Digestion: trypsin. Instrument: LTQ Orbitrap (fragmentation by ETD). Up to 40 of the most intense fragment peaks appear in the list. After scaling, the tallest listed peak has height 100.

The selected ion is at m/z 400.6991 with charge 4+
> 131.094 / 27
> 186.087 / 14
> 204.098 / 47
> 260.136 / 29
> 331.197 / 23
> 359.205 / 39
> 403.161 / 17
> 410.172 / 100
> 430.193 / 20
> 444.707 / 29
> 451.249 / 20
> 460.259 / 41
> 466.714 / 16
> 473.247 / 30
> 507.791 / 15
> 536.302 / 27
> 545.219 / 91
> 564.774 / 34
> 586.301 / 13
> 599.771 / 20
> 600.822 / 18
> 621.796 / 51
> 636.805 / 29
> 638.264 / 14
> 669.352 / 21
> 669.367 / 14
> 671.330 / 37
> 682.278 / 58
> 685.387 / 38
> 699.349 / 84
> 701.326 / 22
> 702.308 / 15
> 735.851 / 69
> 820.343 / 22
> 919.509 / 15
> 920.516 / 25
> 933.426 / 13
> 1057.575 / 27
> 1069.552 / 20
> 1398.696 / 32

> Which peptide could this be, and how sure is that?
EGEPDHHIVPNVEK
Posterior probability: 99%

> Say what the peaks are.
[(131.09, "z1"), (204.10, "c2"), (260.14, "z2"), (359.21, "z3"), (410.17, "c7++"), (430.19, "c4"), (460.26, "z8++"), (466.71, "c8++"), (473.25, "z4"), (545.22, "c5"), (564.77, "c10++"), (586.30, "z10++"), (621.80, "c11++"), (669.37, "z6"), (671.33, "c12++"), (682.28, "c6"), (685.39, "y6"), (699.35, "z12++"), (735.85, "c13++"), (919.51, "z8"), (920.52, "z8+H"), (1057.58, "z9+H"), (1398.70, "z12+H")]

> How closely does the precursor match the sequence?
With a calculated m/z of 400.6995, the error comes to -1.0 ppm.

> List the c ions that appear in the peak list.
c2, c4, c5, c6, c7, c8, c10, c11, c12 and c13.

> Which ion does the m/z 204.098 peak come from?
What appears at m/z 204.098 is c2, namely the first 2 residues (EG), charge 1+.

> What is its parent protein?
PDZ domain-containing protein 8 (Pdzd8, B9EJ80), residues 791 to 804.